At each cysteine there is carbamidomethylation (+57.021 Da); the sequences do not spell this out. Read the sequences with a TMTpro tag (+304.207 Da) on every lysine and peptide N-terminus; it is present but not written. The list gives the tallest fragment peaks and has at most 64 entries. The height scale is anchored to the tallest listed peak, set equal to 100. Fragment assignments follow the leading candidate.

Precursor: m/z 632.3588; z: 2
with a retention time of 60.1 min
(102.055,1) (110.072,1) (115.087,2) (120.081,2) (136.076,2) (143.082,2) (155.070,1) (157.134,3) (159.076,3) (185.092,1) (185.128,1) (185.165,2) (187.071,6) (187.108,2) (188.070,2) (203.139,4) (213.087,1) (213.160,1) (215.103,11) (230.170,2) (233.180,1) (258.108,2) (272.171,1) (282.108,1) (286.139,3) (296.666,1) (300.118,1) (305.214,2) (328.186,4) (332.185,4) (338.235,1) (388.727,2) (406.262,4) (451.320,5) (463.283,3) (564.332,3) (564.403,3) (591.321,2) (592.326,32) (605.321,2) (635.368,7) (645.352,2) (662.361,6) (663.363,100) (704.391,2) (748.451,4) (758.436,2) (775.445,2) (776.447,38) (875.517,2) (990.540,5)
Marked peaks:
203.139 y2
406.262 b1
463.283 b2
592.326 b3
663.363 b4
776.447 b5
875.517 b6
990.540 b7
185.128 y2-H2O
645.352 b4-H2O
758.436 b5-H2O
564.332 a3
635.368 a4
748.451 a5
115.087 AA-CO internal
143.082 AA internal
159.076 GE-CO internal
185.165 IV-CO internal
187.071 GE internal
187.108 VD-CO internal
213.160 IV internal
215.103 VD internal
258.108 GEA internal
286.139 VDA internal
328.186 IVD internal
102.055 imm. E
305.214 whole tag
Sequence: TGEAIVDAAL
How sure: very high
Calculated mass: 1262.7043 Da
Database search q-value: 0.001
Protein: Protein disulfide-isomerase A6 (PDIA6, Q15084)
Taxon: Homo sapiens
Precursor neutral mass: 1262.703 Da
Termini: one end was not made by the enzyme
Residues whose order the peaks leave open: A9-L10

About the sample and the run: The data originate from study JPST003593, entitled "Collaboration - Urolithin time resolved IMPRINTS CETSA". Sample species: Homo sapiens. Experimental condition: strain: HEK293; material: cells; fraction: 2. Peptides were generated by digestion with trypsin. Instrument = Q Exactive; fragmentation = HCD.